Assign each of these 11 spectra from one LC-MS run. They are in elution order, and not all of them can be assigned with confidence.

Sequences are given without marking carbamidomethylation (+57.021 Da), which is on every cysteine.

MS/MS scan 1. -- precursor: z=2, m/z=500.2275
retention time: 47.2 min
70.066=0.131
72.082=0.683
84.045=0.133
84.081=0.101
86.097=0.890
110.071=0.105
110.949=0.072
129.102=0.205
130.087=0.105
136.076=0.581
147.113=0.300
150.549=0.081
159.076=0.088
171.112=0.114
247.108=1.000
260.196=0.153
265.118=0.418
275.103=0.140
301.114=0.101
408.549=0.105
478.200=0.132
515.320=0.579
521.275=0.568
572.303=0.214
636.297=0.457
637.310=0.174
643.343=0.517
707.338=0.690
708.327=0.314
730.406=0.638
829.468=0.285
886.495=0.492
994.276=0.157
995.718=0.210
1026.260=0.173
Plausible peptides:
1) EYADNM[+15.9949]LK | confident
Bonds covered: 5 of 7
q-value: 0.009
Neutral mass: 998.440 Da
What each peak is: 147.113 -> y1, 260.196 -> y2, 521.275 -> y4, 636.297 -> y5, 707.338 -> y6, 129.102 -> y1-H2O, 130.087 -> y1-NH3, 572.303 -> y5-CH4SO, 643.343 -> y6-CH4SO, 275.103 -> b2-H2O, 265.118 -> a2, 301.114 -> int ADN, 84.045 -> imm E-H2O, 84.081 -> imm K-NH3, 86.097 -> imm L/I, 136.076 -> imm Y

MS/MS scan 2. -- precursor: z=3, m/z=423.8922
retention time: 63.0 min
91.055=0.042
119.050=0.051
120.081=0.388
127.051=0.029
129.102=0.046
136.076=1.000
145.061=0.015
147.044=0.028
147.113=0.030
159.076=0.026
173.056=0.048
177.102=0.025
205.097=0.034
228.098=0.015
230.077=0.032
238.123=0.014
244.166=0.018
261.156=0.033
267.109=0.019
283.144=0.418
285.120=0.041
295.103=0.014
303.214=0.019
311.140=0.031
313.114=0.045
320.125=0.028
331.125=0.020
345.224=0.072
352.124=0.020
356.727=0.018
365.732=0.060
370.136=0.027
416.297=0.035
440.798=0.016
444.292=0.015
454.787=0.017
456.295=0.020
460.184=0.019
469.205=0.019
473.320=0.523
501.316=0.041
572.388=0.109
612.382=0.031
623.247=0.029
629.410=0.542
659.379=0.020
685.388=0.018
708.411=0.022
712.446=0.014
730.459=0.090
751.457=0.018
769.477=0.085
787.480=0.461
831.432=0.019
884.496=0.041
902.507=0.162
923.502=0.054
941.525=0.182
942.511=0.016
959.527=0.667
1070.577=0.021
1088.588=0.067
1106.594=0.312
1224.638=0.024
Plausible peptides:
1) YFGDGTGVGLRK | confident
Bonds covered: 11 of 11
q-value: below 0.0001
Neutral mass: 1268.655 Da
What each peak is: 147.113 -> y1, 303.214 -> y2, 416.297 -> y3, 473.320 -> y4, 572.388 -> y5, 629.410 -> y6, 730.459 -> y7, 365.732 -> y7^2+, 787.480 -> y8, 902.507 -> y9, 959.527 -> y10, 1106.594 -> y11, 311.140 -> b2, 129.102 -> y1-H2O, 456.295 -> y4-NH3, 612.382 -> y6-NH3, 712.446 -> y7-H2O, 356.727 -> y7-H2O^2+, 884.496 -> y9-H2O, 941.525 -> y10-H2O, 1088.588 -> y11-H2O, 623.247 -> b6-H2O, 283.144 -> a2, 145.061 -> int GD-CO, 159.076 -> int GT, 173.056 -> int GD, 177.102 -> int FG-CO, 205.097 -> int FG, 230.077 -> int GDG, 320.125 -> int FGD, 331.125 -> int GDGT, 120.081 -> imm F, 136.076 -> imm Y

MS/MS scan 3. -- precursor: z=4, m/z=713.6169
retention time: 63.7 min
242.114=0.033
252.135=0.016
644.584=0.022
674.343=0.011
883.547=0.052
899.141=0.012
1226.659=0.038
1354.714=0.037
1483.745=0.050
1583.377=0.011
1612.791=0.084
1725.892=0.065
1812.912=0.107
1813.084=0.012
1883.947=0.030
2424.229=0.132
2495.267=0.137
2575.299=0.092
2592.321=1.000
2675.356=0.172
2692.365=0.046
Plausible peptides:
1) ASTPAQRQQASLEEQNNDALSPAIRR | probable
Bonds covered: 11 of 25
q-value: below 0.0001
Neutral mass: 2850.438 Da
What each peak is: 883.547 -> y8, 1226.659 -> y11, 1354.714 -> y12, 1483.745 -> y13, 1612.791 -> y14, 1725.892 -> y15, 1812.912 -> y16, 1883.947 -> y17, 2424.229 -> y21, 2495.267 -> y22, 2592.321 -> y23, 2575.299 -> y23-NH3, 2675.356 -> y24-H2O, 242.114 -> b3-H2O

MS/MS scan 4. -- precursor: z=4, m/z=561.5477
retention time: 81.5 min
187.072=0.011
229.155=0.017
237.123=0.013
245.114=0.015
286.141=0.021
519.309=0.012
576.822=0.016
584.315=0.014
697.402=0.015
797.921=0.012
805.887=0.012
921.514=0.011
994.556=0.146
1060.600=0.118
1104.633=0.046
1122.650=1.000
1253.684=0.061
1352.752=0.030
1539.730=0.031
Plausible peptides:
1) ADVVTYNQVTDVQILHDKGK | probable
Bonds covered: 8 of 19
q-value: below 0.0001
Neutral mass: 2242.162 Da
What each peak is: 584.315 -> y5, 697.402 -> y6, 519.309 -> y9^2+, 576.822 -> y10^2+, 1253.684 -> y11, 1352.752 -> y12, 187.072 -> b2, 286.141 -> b3, 921.514 -> y8-NH3

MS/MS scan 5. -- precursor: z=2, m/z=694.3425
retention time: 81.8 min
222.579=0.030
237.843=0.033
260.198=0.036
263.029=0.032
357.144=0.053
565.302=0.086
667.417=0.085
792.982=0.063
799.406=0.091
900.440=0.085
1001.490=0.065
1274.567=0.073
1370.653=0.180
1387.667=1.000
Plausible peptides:
1) IGTDTTYAPFSSK | probable
Bonds covered: 5 of 12
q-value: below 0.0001
Neutral mass: 1386.670 Da
What each peak is: 565.302 -> y5, 799.406 -> y7, 900.440 -> y8, 1001.490 -> y9, 1274.567 -> y12, 1387.667 -> p

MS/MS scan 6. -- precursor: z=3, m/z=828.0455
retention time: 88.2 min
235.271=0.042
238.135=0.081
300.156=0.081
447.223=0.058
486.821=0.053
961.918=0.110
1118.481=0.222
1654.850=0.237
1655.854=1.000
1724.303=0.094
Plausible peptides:
1) ALDFIGGMNTSASVPHSM[+15.9949]DESTAK | possible
Neutral mass: 2481.115 Da
What each peak is: 1118.481 -> y10, 961.918 -> y19^2+, 300.156 -> b3, 447.223 -> b4

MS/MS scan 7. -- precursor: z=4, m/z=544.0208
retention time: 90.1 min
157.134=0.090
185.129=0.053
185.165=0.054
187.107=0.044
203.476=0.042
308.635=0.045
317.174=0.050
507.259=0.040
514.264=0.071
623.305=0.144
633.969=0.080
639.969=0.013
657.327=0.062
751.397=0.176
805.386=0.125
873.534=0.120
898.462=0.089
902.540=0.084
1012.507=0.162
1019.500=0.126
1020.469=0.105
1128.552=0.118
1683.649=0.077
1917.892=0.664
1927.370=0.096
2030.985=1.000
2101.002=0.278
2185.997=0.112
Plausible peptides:
1) AAIERDFGSVDNFKAEFEK | probable
Bonds covered: 7 of 18
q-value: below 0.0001
Neutral mass: 2172.054 Da
What each peak is: 623.305 -> y5, 751.397 -> y6, 898.462 -> y7, 1012.507 -> y8, 657.327 -> y11^2+, 1917.892 -> y16, 639.969 -> y16^3+, 2030.985 -> y17, 157.134 -> int AI-CO, 185.129 -> int AI, 187.107 -> int SV, 514.264 -> int IERD

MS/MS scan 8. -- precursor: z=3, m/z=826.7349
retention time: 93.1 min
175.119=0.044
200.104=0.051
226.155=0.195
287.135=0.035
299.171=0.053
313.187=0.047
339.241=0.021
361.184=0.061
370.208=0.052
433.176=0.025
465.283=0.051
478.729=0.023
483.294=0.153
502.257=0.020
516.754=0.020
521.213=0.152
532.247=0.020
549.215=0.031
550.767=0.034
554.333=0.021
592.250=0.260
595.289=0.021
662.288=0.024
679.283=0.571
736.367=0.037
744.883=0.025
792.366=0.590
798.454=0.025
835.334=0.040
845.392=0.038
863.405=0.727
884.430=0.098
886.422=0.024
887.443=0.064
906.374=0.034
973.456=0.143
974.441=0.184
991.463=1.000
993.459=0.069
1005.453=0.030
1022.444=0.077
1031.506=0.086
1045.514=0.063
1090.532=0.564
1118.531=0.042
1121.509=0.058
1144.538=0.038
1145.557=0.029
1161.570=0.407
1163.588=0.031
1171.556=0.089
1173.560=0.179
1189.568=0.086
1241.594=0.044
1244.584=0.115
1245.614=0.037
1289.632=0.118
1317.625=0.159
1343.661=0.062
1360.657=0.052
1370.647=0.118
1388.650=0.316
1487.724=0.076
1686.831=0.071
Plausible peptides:
1) GSPKLPSCGFSAQAVQALSACGER | confident
Bonds covered: 16 of 23
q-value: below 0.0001
Neutral mass: 2477.183 Da
What each peak is: 175.119 -> y1, 361.184 -> y3, 521.213 -> y4, 592.250 -> y5, 679.283 -> y6, 792.366 -> y7, 863.405 -> y8, 991.463 -> y9, 1090.532 -> y10, 1161.570 -> y11, 1289.632 -> y12, 1360.657 -> y13, 370.208 -> b4, 483.294 -> b5, 884.430 -> b9, 1031.506 -> b10, 1118.531 -> b11, 1189.568 -> b12, 595.289 -> b12^2+, 1317.625 -> b13, 1388.650 -> b14, 1487.724 -> b15, 1686.831 -> b17, 287.135 -> y2-NH3, 845.392 -> y8-H2O, 973.456 -> y9-H2O, 974.441 -> y9-NH3, 1144.538 -> y11-NH3, 465.283 -> b5-H2O, 550.767 -> b11-H2O^2+, 1171.556 -> b12-H2O, 1370.647 -> b14-H2O, 200.104 -> int AQ, 226.155 -> int PK, 299.171 -> int QAV, 313.187 -> int SPK, 339.241 -> int PKL, 549.215 -> int PSCGF

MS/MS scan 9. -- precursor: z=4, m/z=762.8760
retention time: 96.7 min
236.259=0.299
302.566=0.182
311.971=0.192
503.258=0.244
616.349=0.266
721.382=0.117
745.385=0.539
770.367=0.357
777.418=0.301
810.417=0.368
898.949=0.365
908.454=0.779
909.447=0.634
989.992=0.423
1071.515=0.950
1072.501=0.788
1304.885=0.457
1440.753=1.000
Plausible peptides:
1) KEIPNEVRVDPYLCTYYYEINNQK | probable
Bonds covered: 7 of 23
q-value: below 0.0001
Neutral mass: 3047.475 Da
What each peak is: 503.258 -> y4, 616.349 -> y5, 745.385 -> y6, 908.454 -> y7, 1071.515 -> y8, 1440.753 -> b12, 777.418 -> b13^2+, 898.949 -> b15-H2O^2+

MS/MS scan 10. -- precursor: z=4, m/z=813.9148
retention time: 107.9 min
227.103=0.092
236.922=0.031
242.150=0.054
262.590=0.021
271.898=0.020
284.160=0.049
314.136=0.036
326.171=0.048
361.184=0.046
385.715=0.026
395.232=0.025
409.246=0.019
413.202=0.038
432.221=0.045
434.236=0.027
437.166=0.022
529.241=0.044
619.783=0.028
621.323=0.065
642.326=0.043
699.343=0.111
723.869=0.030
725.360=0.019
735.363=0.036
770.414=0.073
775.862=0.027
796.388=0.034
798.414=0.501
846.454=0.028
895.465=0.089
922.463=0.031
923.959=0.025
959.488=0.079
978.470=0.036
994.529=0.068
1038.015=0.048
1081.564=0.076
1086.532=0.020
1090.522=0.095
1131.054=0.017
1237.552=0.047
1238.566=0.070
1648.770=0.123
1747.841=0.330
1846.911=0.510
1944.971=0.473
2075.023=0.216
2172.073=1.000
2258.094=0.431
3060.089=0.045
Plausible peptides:
1) YLHDLGVPVSPEVVVARGEQEGWNPEFTK | confident
Bonds covered: 15 of 28
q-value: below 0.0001
Neutral mass: 3251.630 Da
What each peak is: 395.232 -> y3, 621.323 -> y5, 735.363 -> y6, 978.470 -> y8, 1648.770 -> y14, 1747.841 -> y15, 1846.911 -> y16, 923.959 -> y16^2+, 2075.023 -> y18, 1038.015 -> y18^2+, 2172.073 -> y19, 1086.532 -> y19^2+, 529.241 -> b4, 642.326 -> b5, 699.343 -> b6, 798.414 -> b7, 895.465 -> b8, 994.529 -> b9, 1081.564 -> b10, 770.414 -> a7, 227.103 -> int PE, 284.160 -> int PVS, 314.136 -> int SPE, 326.171 -> int PEV, 413.202 -> int VSPE
Looks chimeric with: AVAFM[+15.9949]MDDALLAGER [z=2] - 242.150 -> b3, 361.184 -> y3, 432.221 -> y4, 1090.522 -> y10, 1237.552 -> y11

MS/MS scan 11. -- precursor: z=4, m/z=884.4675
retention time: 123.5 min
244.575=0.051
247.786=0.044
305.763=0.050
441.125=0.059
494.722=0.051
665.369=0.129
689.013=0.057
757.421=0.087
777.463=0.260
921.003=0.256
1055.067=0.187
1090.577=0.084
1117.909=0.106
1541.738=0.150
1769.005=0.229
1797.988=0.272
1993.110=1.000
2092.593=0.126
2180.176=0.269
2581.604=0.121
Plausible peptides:
1) AIADDVRQVCNLADPVGQVIDGGLLDSGLRLER | possible
Neutral mass: 3533.841 Da
What each peak is: 757.421 -> y14^2+, 1797.988 -> y17, 665.369 -> y19^3+, 1055.067 -> y20^2+, 2180.176 -> y21, 1090.577 -> y21^2+, 1541.738 -> b14

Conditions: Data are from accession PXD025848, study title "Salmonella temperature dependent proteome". The sample is from Salmonella enterica subsp. enterica serovar Typhimurium str. 14028S. Conditions of this sample: strain: 14028s (NCTC 12023); genotype: wild type; material: whole cell lysate; treatment: growth temperature 20 °C; medium: LB medium. Proteolysis: trypsin. The spectra were recorded on Q Exactive.